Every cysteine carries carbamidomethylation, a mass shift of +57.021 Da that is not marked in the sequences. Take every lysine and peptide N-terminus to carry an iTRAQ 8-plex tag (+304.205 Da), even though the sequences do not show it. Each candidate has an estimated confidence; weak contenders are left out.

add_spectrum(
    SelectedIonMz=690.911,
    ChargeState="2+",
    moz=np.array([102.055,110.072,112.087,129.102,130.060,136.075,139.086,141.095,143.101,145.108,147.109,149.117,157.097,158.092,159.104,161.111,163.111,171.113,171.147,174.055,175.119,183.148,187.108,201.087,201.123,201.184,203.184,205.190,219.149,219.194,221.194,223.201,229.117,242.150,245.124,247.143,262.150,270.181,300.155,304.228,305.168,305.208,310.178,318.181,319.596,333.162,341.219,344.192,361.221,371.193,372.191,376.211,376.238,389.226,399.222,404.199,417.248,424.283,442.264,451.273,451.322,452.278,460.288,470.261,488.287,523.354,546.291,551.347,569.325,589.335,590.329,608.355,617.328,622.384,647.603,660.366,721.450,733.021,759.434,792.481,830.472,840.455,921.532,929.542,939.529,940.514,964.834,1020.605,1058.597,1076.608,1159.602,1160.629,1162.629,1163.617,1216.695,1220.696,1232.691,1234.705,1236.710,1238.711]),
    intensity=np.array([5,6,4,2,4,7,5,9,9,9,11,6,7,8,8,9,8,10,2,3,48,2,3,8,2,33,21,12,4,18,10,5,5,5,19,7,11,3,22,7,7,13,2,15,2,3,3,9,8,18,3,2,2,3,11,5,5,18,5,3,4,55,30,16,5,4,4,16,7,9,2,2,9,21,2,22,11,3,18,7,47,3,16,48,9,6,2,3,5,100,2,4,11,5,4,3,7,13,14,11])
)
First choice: FVAVAEVVSR (prob. 99%)
Share of listed intensity explained: 46%; Backbone bonds with an ion: 9 of 9; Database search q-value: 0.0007; Neutral mass: 1379.807 Da
Annotated peaks: E immonium = 102.06; R-NH3 immonium = 112.09; y1-NH3 = 158.09; y1 = 175.12; internal AVA = 242.15; y2-NH3 = 245.12; y2 = 262.15; internal VAV = 270.18; internal VAE = 300.16; internal VAVA = 341.22; y3-NH3 = 344.19; y3 = 361.22; internal AVAE = 371.19; internal VAEV = 399.22; a1 = 424.28; b1 = 452.28; y4 = 460.29; a2 = 523.35; b2 = 551.35; y5 = 589.34; b3 = 622.38; y6 = 660.37; b4 = 721.45; y7 = 759.43; b5 = 792.48; y8 = 830.47; b6 = 921.53; y9 = 929.54; b7 = 1020.61

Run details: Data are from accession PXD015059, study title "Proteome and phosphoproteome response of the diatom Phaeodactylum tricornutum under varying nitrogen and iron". The analysed material came from Phaeodactylum tricornutum. The sample was digested using trypsin. Spectra were acquired on LTQ Orbitrap Velos.